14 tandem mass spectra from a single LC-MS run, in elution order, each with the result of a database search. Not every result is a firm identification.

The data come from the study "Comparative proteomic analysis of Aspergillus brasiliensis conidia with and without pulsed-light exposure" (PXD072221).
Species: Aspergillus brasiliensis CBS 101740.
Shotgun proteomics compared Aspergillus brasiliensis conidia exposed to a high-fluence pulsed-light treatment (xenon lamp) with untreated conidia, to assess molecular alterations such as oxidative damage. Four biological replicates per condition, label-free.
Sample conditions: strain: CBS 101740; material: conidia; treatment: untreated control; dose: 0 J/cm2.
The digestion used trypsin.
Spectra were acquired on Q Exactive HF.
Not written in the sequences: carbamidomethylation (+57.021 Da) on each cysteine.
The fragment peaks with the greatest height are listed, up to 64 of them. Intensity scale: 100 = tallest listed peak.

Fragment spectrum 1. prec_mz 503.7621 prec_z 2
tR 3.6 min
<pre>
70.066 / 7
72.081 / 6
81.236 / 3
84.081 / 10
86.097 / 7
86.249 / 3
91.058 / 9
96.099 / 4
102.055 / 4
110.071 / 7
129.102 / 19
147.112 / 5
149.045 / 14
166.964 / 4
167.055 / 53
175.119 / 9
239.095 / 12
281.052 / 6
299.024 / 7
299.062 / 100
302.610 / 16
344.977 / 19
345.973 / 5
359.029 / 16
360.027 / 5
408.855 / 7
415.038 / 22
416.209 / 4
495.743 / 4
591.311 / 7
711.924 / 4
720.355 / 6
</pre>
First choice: TGKESLSER (90%)
Assignments:
- y(1), 175.119
- y(5), 591.311
- y(6), 720.355
- b(4), 416.209
- imm(K-NH3), 84.081
- imm(L/I), 86.097
- imm(E), 102.055

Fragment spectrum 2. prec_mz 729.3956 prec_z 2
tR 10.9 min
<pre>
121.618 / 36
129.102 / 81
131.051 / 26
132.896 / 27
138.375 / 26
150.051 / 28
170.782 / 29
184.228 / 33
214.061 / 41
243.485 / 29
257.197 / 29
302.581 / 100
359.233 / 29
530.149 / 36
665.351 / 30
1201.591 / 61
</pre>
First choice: KKPEEVVAVEDSK (60%)
Assignments:
- y(11), 1201.591
- y(12)++, 665.351
- b(2), 257.197
- y(1)-H2O, 129.102

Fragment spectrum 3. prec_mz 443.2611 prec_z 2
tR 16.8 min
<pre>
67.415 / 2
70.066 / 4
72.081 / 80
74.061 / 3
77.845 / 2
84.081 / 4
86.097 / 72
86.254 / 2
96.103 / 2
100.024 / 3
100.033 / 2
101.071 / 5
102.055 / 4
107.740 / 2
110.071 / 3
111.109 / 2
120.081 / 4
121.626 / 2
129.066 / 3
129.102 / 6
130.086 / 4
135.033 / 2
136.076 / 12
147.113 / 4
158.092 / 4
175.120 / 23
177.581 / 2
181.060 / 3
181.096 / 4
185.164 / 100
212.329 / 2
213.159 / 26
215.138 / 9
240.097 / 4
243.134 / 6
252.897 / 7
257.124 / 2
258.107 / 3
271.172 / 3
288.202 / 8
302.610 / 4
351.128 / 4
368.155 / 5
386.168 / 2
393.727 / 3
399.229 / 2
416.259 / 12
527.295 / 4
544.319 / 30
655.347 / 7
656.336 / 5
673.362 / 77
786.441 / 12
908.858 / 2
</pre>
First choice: VIEQQIR (99%)
Assignments:
- y(1), 175.120
- y(2), 288.202
- y(3), 416.259
- y(4), 544.319
- y(5), 673.362
- y(6), 786.441
- y(6)++, 393.727
- b(2), 213.159
- y(1)-NH3, 158.092
- y(2)-NH3, 271.172
- y(4)-NH3, 527.295
- y(5)-H2O, 655.347
- y(5)-NH3, 656.336
- a(2), 185.164
- internal-IE-CO, 215.138
- internal-EQ-H2O, 240.097
- internal-IE, 243.134
- internal-QQ, 257.124
- internal-EQ, 258.107
- internal-EQQ-H2O, 368.155
- internal-EQQ, 386.168
- imm(V), 72.081
- imm(L/I), 86.097
- imm(Q), 101.071
- imm(E), 102.055

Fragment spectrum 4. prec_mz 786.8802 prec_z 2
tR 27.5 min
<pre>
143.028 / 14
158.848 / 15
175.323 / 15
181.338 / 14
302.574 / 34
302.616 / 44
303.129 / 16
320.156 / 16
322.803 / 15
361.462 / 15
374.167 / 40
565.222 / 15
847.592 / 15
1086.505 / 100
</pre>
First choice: SSQAIPTPGAETEER (60%)
Assignments:
- y(10), 1086.505
- b(3), 303.129
- b(4), 374.167

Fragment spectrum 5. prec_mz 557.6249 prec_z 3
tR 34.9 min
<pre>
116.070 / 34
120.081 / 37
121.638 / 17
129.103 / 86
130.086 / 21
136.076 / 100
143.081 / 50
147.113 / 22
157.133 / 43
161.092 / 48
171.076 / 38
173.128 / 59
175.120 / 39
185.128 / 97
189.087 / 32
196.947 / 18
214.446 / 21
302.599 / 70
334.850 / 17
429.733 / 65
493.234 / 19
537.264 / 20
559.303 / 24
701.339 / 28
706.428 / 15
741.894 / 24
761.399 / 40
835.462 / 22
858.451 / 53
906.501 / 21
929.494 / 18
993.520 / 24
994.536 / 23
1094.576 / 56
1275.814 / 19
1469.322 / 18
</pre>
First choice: STTSSITSAEANFVKK (90%)
Assignments:
- y(1), 147.113
- y(6), 706.428
- y(7), 835.462
- y(8), 906.501
- y(9), 993.520
- y(10), 1094.576
- y(14)++, 741.894
- b(2), 189.087
- y(1)-H2O, 129.103
- y(1)-NH3, 130.086
- b(2)-H2O, 171.076
- a(2), 161.092
- imm(F), 120.081

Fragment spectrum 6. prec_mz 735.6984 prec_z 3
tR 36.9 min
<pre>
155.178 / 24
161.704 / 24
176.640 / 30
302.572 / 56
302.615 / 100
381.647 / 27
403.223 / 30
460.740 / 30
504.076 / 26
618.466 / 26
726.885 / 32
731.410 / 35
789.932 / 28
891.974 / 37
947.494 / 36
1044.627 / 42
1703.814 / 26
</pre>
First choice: M[+15.9949]M[+15.9949]QGFGVNTYSLINKEGKR (60%)
Assignments:
- y(6), 731.410
- y(9), 1044.627
- y(14)++, 789.932
- y(16)++, 891.974
- y(17)-NH3++, 947.494

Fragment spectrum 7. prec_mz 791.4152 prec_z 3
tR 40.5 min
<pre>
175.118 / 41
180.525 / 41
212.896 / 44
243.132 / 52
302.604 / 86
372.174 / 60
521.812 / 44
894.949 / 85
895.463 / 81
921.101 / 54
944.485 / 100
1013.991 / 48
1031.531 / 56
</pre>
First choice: ELEIVAVDEGGKTGEVVGTGEKR (90%)
Assignments:
- y(1), 175.118
- y(10), 1031.531
- y(18)++, 894.949
- y(19)++, 944.485
- b(2), 243.132
- b(3), 372.174

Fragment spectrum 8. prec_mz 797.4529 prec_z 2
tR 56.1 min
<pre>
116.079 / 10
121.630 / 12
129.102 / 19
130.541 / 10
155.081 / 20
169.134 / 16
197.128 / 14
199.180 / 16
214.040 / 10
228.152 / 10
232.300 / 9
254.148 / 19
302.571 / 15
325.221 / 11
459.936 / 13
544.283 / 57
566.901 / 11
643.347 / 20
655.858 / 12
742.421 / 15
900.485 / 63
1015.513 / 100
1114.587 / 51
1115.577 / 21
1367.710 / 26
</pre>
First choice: LLGPVVDGTVVPNGTR (99%)
Assignments:
- y(5), 544.283
- y(6), 643.347
- y(7), 742.421
- y(9), 900.485
- y(10), 1015.513
- y(11), 1114.587
- y(13)++, 655.858
- y(14), 1367.710
- a(2), 199.180
- internal-GP, 155.081
- internal-PV-CO, 169.134
- internal-PV, 197.128
- internal-GPV, 254.148

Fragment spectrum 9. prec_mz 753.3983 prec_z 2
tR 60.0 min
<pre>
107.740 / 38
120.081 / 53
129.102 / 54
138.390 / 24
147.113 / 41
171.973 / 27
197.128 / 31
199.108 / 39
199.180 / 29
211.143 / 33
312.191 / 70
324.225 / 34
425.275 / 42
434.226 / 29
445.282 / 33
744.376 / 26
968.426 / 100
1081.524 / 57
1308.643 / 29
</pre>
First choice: TPLLIGTNFDEGTK (90%)
Assignments:
- y(1), 147.113
- y(4), 434.226
- y(9), 968.426
- y(10), 1081.524
- b(2), 199.108
- b(3), 312.191
- b(4), 425.275
- y(1)-H2O, 129.102
- precursor-H2O++, 744.376
- internal-PL, 211.143
- imm(F), 120.081

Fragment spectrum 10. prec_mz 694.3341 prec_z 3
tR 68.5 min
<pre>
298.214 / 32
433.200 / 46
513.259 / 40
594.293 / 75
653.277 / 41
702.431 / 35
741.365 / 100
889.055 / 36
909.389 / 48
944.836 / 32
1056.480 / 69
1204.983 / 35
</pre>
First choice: HNLASAFVNAFANAGYGNDK (90%)
Assignments:
- y(4), 433.200
- y(6), 653.277
- y(9), 909.389
- y(10), 1056.480
- b(6), 594.293
- b(7), 741.365
- b(10)++, 513.259

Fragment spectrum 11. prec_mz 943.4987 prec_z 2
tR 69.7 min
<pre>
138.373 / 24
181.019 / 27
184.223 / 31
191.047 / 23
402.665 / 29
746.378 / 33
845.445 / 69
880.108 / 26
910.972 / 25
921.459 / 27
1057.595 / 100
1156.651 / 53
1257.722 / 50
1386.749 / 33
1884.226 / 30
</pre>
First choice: EQLEETVLVVQNTVER (90%)
Assignments:
- y(6), 746.378
- y(7), 845.445
- y(9), 1057.595
- y(10), 1156.651
- y(11), 1257.722
- y(12), 1386.749

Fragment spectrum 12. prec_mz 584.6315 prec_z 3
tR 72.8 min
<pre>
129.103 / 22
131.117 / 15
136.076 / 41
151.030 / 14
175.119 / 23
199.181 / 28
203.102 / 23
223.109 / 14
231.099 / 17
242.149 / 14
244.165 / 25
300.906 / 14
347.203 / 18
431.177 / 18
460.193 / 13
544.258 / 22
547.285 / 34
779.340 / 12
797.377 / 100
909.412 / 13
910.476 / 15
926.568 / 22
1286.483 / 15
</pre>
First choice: TEAEIINAISYAEATR (99%)
Assignments:
- y(1), 175.119
- y(3), 347.203
- y(5), 547.285
- y(7), 797.377
- y(8), 910.476
- b(2), 231.099
- b(4), 431.177
- b(5), 544.258
- a(2), 203.102
- imm(Y), 136.076

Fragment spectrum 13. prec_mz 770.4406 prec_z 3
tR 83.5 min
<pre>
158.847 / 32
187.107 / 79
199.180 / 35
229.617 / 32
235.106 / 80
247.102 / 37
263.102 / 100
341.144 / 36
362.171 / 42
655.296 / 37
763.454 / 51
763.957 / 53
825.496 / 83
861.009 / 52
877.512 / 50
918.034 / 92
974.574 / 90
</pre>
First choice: DFVLNAGALRPLLNLINDGRK (90%)
Assignments:
- y(15)++, 825.496
- y(18)++, 974.574
- b(2), 263.102
- b(3), 362.171
- b(16)++, 861.009
- b(17)++, 918.034
- a(2), 235.106

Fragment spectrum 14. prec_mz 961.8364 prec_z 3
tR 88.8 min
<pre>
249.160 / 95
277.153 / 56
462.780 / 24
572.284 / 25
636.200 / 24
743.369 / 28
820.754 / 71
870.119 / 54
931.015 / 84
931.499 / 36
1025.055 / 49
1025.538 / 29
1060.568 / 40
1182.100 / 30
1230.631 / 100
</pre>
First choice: YIFPGADASTPLGFVVDRLEAAGFEIK (60%)
Assignments:
- y(17)++, 931.015
- y(19)++, 1025.055
- y(20)++, 1060.568
- y(23)++, 1182.100
- y(24)++, 1230.631
- y(24)+++, 820.754
- b(2), 277.153
- a(2), 249.160